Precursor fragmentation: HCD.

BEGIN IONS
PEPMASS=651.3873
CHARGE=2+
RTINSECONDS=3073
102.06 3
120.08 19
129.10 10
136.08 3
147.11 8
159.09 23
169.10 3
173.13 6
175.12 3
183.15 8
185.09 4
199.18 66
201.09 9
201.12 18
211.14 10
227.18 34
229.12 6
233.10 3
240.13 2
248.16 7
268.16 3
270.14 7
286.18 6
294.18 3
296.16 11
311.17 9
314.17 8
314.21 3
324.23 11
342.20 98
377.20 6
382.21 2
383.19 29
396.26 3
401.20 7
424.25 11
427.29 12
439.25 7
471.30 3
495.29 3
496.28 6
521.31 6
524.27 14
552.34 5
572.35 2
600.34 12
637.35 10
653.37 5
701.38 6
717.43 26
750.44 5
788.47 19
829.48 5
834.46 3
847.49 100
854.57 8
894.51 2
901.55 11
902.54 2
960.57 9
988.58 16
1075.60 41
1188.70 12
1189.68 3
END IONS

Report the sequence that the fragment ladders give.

Taking the precursor at m/z 651.3873 with its charge of 2+, we get a neutral mass of 1300.760 Da.

y series from the C-terminal end, starting value H2O + H+ (19.018):
y1 147.11: +128.09 = K
y2 248.16: +101.05 = T
y3 377.20: +129.04 = E
y4 524.27: +147.07 = F
y5 637.35: +113.08 = L/I
y6 750.44: +113.09 = L/I
y7 847.49: +97.05 = P
y8 960.57: +113.08 = L/I
y9 1075.60: +115.03 = D
Gap from the last y ion to MH+: 226.17 = tentatively L/I + L/I

Here is the b series, read from the N-terminus and starting from a proton (1.007):
b2 227.18: +226.17 = tentatively L/I + L/I
b3 342.20: +115.02 = D
b5 552.34: +210.14 = a gap that could be L/I + P

These steps get as far as [gap 226.17]DLPLLFETK, leaving the gaps open. Any L could be I.

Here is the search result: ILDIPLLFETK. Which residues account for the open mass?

IL weighs 226.168, for the gap of 226.17.
The peptide's calculated mass is 1300.764 Da.

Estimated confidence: confident
Fragment matches: 102.06 (imm E), 120.08 (imm F), 129.10 (y1-H2O), 147.11 (y1), 183.15 (internal IP-CO), 199.18 (a2), 201.12 (internal LD-CO), 211.14 (internal IP), 227.18 (b2), 229.12 (internal LD), 248.16 (y2), 314.21 (a3), 324.23 (internal IPL), 342.20 (b3), 377.20 (y3), 424.25 (y7^2), 439.25 (internal LDIP), 471.30 (internal PLLF), 524.27 (y4), 552.34 (b5), 600.34 (internal PLLFE), 637.35 (y5), 701.38 (internal PLLFET), 750.44 (y6), 829.48 (y7-H2O), 847.49 (y7), 960.57 (y8), 1075.60 (y9)